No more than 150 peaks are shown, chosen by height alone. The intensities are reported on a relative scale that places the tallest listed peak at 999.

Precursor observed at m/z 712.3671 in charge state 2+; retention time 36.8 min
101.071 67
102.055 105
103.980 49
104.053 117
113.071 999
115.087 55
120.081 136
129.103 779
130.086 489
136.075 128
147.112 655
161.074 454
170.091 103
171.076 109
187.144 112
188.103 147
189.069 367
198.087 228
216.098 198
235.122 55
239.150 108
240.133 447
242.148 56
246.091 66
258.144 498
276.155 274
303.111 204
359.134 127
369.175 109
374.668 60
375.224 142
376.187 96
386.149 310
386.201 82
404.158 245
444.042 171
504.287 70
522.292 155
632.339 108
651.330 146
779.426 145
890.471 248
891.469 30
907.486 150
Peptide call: GMNTIQKEFVEK 99%
Modifications: none | Calculated monoisotopic mass: 1422.7177 Da | Explained intensity: 68% | Cleavages seen: 10 of 11 | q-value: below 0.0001 | Protein: Cytochrome bd ubiquinol oxidase subunit 1 (cydA, A0A0B7GTI3) | Location: 301-312 | Precursor neutral mass: 1422.720 Da | Stretches of unproven order: G1-M2
Matched peaks: 129.103 is y1-H2O; 147.112 is y1; 258.144 is y2-H2O; 130.086 is y1-NH3; 161.074 is a2; 189.069 is b2; 386.149 is b4-H2O; 276.155 is y2; 404.158 is b4; 198.087 is int(NT-H2O); 303.111 is b3; 216.098 is int(NT); 522.292 is y4; 907.486 is y7; 188.103 is int(NT-CO); 651.330 is y5; 779.426 is y6; 375.224 is y3; 120.081 is F immonium; 104.053 is M immonium; 102.055 is E immonium; 376.187 is int(EFV); 386.201 is int(QKE); 504.287 is y4-H2O; 101.071 is Q immonium; 246.091 is int(MN); 242.148 is int(IQ)

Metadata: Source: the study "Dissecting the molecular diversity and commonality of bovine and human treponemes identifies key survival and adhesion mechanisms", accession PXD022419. Conditions of this sample: material: cell pellet. The enzyme used for digestion was trypsin. Measurements were performed with Q Exactive as the instrument.